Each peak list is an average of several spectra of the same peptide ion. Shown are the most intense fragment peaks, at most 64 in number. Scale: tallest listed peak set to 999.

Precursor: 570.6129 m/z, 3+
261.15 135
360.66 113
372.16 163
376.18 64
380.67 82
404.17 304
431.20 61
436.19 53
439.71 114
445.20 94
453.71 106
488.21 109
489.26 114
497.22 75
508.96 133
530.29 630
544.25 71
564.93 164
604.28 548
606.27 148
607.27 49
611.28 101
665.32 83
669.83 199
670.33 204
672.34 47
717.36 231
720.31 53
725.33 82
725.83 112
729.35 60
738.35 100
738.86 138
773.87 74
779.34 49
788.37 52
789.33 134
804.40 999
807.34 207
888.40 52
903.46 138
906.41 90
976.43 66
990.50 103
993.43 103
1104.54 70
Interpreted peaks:
261.15 → y2 +NK
376.18 → y3 +D
489.26 → y4 +L
604.28 → y5 +D
717.36 → y6 +I
804.40 → y7 +S
903.46 → y8 +V
990.50 → y9 +S
1104.54 → y10 +N
669.83 → y12^2 +PH
738.35 → y13^2 +H
773.87 → y14^2 +A
372.16 → b3 +YAH
606.27 → b5 +PH
720.31 → b6 +N
360.66 → b6^2
807.34 → b7 +S
404.17 → b7^2
906.41 → b8 +V
453.71 → b8^2
993.43 → b9 +S
497.22 → b9^2
611.28 → b11^2 +ID
725.33 → b13^2 +LD
544.25 → y10-NH3^2
729.35 → y13-H2O^2
789.33 → b7-H2O
888.40 → b8-H2O
445.20 → b8-NH3^2
976.43 → b9-NH3
488.21 → b9-H2O^2
779.34 → a7
564.93 → precursor-NH3^3
436.19 → PHNS internal
670.33 → y12^2 M+1
725.83 → b13^2 M+1
738.86 → y13^2 M+1
Plausible peptides:
- YAHPHNSVSIDLDNK | 0.99
Modified residues: none
Chemical formula: C74H112N22O25
Calculated monoisotopic mass: 1708.8169 Da
Matched intensity: 82%
Residues the ladder does not order: P4-H5, N14-K15

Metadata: The material is from Zea mays. Fragmentation mode: CID.